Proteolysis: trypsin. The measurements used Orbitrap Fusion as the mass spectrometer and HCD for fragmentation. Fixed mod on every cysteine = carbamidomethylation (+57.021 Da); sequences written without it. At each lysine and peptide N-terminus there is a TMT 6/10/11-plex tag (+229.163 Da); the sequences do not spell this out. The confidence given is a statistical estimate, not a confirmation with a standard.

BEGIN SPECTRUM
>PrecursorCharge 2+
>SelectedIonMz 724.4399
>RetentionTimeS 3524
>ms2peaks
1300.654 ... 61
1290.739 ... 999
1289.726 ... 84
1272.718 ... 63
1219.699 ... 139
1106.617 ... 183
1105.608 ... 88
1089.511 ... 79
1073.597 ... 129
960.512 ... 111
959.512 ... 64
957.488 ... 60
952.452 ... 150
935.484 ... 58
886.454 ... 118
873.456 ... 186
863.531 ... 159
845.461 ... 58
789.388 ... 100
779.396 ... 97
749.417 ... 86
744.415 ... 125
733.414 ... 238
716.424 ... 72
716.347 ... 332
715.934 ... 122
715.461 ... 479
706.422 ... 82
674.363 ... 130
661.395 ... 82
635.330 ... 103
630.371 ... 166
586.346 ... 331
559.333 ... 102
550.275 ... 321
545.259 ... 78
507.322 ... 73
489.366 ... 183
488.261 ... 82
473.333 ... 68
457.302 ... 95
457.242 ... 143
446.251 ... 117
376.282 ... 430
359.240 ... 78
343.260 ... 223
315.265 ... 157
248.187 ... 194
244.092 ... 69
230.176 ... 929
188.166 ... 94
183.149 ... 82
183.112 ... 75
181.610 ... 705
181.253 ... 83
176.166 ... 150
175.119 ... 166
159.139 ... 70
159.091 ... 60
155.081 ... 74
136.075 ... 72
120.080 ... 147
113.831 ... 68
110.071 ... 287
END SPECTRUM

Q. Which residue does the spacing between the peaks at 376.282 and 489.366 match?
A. A gap of 113.084 fits leucine or isoleucine (L/I), residue mass 113.084.

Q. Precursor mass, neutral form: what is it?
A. 1446.865 Da, from (m/z − 1.00728) × 2.

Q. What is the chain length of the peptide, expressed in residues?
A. The peptide is 8 residues long.

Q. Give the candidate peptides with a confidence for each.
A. LNEFPELK - confident, 99%

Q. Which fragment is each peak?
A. [(376.282, "y1 +K"), (489.366, "y2 +L"), (715.461, "y4 +PE"), (1105.608, "y7 +NEF"), (343.260, "b1 +L"), (457.302, "b2 +N"), (586.346, "b3 +E"), (733.414, "b4 +F"), (959.512, "b6 +PE"), (315.265, "a1"), (715.934, "parent-NH3++"), (120.080, "imm. F")]